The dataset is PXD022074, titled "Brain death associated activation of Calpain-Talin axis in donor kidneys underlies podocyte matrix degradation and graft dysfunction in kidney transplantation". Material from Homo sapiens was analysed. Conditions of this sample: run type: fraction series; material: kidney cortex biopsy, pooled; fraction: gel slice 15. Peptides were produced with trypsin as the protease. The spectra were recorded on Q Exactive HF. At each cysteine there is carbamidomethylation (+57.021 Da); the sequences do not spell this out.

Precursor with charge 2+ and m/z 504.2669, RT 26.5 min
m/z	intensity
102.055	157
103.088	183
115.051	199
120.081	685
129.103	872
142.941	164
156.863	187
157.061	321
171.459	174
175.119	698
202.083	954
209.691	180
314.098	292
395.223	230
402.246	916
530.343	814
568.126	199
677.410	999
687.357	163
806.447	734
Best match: SNEFKNLR
Assignment confidence: almost certain, 99%
Molecular formula: C43H70N14O14
Calculated monoisotopic mass: 1006.5196 Da
Mass error: -0.3 ppm
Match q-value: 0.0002
Measured neutral mass: 1006.519 Da
Fragment annotation:
677.410	y5
202.083	b2
402.246	y3
530.343	y4
806.447	y6
175.119	y1
120.081	imm. F
314.098	b3-NH3
102.055	imm. E